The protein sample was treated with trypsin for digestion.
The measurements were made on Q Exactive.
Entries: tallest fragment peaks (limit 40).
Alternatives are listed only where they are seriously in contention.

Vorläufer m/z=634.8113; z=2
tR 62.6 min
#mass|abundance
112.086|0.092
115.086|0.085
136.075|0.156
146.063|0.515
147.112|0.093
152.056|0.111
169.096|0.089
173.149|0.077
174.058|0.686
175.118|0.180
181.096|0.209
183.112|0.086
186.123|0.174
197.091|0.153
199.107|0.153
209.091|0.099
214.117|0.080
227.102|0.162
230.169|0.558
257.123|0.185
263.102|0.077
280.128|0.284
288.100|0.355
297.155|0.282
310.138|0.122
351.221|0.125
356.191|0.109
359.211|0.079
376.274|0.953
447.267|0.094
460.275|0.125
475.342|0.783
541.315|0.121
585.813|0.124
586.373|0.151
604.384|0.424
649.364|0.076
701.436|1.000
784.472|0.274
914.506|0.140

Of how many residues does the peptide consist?
Residue count: 8.

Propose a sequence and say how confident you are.
1. [+42.0106]-MNVT[+79.9663]PEVK[+229.1629] - high

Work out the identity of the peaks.
376.274,y1 +K[+229.1629]
475.342,y2 +V
604.384,y3 +E
701.436,y4 +P
351.221,y4++
174.058,b1 +[+42.0106]-M
288.100,b2 +N
586.373,y3-H2O
784.472,y5-H3PO4
146.063,a1
186.123,NV-CO internal
199.107,PE-CO internal
209.091,PE-H2O internal
214.117,NV internal
227.102,PE internal
230.169,cleaved tag

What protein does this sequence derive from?
G patch domain-containing protein 4 (GPATCH4, Q5T3I0), residues 1 to 8.

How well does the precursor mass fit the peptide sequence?
Compared with the calculated m/z (634.8116), the error amounts to -0.5 ppm.

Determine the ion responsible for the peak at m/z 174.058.
m/z 174.058 is assigned as b1, that is, the first residue (M), charge 1+.

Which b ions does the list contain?
b1 and b2.